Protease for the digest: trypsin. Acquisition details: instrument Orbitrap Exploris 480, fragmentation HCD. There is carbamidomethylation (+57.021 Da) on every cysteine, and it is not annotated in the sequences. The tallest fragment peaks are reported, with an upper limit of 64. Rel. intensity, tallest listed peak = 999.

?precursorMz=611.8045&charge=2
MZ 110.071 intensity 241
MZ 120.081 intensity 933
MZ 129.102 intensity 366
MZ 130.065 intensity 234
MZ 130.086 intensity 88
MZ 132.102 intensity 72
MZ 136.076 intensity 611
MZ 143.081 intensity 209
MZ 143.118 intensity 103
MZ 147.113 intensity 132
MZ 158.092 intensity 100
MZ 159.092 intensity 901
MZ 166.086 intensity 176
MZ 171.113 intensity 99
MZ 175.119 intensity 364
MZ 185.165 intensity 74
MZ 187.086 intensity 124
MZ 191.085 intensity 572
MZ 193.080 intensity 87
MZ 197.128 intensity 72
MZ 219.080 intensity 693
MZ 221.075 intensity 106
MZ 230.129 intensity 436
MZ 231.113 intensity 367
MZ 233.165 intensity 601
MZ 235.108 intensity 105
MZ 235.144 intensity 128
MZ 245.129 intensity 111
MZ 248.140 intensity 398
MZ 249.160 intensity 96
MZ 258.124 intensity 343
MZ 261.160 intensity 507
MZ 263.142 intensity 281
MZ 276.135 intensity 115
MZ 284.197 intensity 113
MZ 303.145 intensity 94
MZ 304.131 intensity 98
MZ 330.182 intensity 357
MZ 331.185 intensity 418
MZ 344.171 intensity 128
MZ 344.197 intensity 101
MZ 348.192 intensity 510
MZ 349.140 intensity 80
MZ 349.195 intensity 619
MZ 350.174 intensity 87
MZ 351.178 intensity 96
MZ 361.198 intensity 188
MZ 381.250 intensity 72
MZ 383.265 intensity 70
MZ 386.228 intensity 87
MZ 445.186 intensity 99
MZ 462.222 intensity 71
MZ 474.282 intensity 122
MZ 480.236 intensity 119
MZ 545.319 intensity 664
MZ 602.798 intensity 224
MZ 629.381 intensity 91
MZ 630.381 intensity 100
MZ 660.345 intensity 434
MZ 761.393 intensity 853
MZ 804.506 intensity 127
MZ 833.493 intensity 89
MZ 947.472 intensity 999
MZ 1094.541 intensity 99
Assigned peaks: 175.119: y1, 361.198: y2, 474.282: y3, 545.319: y4, 660.345: y5, 761.393: y6, 947.472: y7, 1094.541: y8, 276.135: b2, 158.092: y1-NH3, 344.171: y2-NH3, 258.124: b2-H2O, 445.186: b3-NH3, 248.140: a2, 602.798: parent-H2O^2+, 120.081: immonium F, 159.092: immonium W
Interpretation: QFWTDAIWR (0.99)
Monoisotopic mass: 1221.5931 Da; Intensity explained: 41%; Bonds covered: 8 of 8; Observed mass: 1221.594 Da; Order not fixed by the main ion series: none